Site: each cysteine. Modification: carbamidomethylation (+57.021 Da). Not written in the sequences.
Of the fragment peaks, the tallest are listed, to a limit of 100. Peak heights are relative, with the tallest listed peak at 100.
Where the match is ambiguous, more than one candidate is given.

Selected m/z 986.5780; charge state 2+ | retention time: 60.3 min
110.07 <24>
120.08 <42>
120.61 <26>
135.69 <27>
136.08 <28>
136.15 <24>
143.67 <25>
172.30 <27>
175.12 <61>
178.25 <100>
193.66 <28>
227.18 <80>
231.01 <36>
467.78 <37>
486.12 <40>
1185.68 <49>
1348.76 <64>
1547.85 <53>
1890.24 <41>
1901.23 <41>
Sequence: LLVVAQYIEDVKELLAR (prob. 0.90)
Mods: none
Chemical formula: C91H154N22O26
Precursor mass error: +0.5 ppm
Share of listed intensity explained: 39%
Cleavages seen: 5 of 16
Measured neutral mass: 1971.141 Da
Fragment annotation:
Y immonium: 136.08
y1: 175.12
b2: 227.18
y10: 1185.68
y11: 1348.76
y13: 1547.85

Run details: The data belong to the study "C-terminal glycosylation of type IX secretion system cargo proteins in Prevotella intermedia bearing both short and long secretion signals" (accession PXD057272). The sample comes from Prevotella intermedia ATCC 25611 = DSM 20706. Experimental condition: strain: ATCC 25611; medium: brain-heart infusion and tryptic soy broth with hemin, vitamin K and cysteine; time: 24 h growth. Cleavage enzyme: trypsin. Tandem mass spectra were obtained on Orbitrap Fusion Lumos.